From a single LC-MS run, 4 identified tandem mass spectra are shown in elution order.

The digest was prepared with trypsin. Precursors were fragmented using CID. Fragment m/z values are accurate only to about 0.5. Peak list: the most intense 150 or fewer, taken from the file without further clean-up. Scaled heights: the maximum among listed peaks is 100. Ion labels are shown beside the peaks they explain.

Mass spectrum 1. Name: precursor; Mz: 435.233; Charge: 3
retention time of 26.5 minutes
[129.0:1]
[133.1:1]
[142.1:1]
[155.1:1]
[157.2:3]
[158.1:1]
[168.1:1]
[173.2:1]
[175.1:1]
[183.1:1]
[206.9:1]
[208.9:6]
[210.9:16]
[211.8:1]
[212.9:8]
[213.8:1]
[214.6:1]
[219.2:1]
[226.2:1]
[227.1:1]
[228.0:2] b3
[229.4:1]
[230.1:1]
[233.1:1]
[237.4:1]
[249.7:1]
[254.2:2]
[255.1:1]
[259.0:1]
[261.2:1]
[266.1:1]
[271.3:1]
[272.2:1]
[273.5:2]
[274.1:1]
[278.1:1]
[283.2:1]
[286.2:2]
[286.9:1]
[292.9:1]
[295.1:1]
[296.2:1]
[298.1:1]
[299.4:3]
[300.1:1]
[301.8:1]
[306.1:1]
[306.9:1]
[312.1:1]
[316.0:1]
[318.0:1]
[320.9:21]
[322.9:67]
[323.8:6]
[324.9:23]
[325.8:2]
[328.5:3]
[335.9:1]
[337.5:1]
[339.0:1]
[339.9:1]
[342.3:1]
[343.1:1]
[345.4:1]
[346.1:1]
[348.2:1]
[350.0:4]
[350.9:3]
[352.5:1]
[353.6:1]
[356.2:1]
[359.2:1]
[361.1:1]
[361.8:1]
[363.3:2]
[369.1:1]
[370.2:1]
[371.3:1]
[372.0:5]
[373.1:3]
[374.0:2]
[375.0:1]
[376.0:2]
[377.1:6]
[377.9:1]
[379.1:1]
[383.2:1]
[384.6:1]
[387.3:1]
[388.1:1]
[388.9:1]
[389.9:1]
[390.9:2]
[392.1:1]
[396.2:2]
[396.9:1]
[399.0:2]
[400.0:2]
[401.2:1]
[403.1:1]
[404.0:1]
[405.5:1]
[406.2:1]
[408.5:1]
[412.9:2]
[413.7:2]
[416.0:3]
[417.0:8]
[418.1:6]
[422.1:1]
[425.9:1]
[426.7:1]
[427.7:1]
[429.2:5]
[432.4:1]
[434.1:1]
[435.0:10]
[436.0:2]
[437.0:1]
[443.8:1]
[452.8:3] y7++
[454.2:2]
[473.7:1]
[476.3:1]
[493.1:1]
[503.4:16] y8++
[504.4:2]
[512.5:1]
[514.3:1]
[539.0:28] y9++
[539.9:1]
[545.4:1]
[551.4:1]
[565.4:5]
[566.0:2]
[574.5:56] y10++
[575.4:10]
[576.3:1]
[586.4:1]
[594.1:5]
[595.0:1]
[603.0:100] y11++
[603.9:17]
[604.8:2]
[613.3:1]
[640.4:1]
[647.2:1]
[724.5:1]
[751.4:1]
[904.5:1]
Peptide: VGAATETELKER 0.85

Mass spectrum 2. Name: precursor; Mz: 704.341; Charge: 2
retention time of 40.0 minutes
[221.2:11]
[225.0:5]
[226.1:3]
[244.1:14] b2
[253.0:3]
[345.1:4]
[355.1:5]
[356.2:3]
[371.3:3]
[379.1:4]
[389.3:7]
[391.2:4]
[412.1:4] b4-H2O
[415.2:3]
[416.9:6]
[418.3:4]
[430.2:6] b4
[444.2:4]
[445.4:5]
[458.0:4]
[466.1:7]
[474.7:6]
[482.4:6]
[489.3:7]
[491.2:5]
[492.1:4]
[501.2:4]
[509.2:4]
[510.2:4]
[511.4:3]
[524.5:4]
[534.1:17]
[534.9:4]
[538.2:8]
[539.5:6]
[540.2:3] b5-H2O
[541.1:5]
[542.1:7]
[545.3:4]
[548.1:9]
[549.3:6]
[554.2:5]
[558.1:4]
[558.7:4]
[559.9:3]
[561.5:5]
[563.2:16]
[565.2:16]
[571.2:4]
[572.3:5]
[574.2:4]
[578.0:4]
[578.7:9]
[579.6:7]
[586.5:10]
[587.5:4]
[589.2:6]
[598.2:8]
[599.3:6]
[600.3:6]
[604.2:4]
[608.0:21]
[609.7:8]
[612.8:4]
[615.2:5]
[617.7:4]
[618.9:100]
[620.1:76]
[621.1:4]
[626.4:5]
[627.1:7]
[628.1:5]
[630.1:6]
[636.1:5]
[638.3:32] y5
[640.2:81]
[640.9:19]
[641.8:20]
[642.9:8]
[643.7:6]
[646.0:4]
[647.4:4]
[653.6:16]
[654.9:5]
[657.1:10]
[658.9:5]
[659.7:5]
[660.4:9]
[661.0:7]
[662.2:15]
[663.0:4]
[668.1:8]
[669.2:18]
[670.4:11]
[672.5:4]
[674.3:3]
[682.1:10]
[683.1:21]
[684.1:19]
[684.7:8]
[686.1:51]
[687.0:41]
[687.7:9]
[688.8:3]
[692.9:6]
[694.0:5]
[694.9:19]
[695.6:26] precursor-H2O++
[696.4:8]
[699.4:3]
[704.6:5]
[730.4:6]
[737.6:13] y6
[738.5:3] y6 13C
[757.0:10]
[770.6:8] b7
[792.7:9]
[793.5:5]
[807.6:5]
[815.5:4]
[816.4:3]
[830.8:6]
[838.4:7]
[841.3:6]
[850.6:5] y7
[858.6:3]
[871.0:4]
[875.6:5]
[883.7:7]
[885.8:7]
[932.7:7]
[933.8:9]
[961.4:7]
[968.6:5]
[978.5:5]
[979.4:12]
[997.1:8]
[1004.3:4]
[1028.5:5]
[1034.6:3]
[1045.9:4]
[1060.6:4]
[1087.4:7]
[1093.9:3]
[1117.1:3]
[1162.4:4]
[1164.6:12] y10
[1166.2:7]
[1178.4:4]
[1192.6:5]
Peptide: NEADQLVFQTDK 0.98

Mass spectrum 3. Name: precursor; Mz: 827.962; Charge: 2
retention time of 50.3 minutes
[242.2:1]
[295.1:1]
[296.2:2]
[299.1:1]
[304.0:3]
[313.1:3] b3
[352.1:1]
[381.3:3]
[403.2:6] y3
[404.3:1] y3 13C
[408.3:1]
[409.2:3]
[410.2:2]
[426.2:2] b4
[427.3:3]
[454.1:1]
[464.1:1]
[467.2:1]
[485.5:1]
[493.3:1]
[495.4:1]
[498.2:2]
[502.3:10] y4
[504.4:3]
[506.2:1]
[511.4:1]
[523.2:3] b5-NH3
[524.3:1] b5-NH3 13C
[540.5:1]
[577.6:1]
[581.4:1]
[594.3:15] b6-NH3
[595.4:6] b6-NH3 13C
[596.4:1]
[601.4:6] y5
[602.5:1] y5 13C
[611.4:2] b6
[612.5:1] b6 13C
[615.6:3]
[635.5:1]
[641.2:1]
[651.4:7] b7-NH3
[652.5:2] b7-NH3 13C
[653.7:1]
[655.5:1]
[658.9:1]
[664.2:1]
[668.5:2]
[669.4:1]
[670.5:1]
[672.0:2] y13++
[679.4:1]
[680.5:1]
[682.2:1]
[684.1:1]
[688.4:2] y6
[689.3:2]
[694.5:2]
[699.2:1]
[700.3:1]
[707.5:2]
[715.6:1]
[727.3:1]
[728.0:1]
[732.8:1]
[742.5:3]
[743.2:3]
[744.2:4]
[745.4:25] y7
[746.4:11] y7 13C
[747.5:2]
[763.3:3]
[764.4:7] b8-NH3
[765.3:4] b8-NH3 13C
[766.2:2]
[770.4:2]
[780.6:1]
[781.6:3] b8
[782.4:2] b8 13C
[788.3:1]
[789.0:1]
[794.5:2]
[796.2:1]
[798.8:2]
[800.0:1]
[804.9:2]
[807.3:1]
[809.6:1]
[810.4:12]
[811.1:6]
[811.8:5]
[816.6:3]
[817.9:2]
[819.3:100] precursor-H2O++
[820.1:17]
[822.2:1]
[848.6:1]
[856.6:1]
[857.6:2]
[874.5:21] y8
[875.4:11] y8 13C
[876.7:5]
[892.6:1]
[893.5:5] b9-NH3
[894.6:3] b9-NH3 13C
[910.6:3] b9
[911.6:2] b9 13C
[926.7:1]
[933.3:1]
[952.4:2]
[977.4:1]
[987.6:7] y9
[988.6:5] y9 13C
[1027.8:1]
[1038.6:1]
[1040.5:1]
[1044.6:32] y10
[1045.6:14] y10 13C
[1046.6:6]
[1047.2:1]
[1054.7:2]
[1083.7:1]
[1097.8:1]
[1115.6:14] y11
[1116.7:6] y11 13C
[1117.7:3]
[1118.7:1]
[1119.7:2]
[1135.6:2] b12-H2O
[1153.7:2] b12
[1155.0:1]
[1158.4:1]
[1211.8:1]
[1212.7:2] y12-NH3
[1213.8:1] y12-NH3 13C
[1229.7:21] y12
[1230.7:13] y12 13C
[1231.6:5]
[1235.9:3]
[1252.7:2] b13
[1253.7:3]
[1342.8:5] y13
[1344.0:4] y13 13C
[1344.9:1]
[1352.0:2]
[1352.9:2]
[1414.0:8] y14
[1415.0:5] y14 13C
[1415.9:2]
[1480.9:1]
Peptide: QIAINAGLEGSVVVER 0.99

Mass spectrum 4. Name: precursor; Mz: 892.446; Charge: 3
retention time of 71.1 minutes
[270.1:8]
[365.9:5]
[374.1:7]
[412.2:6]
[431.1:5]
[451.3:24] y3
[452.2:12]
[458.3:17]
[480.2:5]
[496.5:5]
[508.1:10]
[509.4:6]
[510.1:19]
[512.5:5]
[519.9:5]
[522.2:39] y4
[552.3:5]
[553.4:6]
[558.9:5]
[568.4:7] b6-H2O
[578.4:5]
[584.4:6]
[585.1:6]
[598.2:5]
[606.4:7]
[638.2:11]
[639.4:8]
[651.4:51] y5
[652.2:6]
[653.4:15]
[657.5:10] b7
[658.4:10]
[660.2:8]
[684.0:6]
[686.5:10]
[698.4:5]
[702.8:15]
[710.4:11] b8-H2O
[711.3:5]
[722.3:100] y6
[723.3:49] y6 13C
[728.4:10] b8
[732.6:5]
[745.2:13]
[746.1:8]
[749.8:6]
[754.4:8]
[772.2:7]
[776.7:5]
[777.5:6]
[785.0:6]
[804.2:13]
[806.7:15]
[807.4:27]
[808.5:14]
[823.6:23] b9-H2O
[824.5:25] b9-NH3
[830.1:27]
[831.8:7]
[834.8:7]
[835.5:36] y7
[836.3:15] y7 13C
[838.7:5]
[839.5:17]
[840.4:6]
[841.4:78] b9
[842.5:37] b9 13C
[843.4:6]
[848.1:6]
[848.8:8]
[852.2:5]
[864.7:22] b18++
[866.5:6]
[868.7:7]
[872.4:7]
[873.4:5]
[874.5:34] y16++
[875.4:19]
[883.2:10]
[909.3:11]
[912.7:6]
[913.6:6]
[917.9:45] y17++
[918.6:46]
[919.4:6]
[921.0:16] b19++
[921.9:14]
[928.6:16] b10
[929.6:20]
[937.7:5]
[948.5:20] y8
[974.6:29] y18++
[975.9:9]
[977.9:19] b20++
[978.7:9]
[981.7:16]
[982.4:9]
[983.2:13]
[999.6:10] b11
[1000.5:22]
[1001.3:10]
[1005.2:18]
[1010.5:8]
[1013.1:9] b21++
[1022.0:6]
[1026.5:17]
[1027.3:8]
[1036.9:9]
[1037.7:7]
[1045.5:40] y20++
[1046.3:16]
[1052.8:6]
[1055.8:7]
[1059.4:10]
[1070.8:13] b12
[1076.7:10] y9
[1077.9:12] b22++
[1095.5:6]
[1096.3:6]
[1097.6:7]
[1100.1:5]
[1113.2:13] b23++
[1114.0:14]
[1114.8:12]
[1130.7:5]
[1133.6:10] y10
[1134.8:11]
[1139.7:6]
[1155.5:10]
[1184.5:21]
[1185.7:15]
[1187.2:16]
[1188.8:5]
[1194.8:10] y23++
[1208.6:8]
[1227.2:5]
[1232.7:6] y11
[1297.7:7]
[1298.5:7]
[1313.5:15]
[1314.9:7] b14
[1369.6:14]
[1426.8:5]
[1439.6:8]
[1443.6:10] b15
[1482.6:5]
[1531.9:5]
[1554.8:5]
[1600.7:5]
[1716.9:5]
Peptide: SSIAQVAAISAADEEVGQLIAEAM(ox)ER 0.99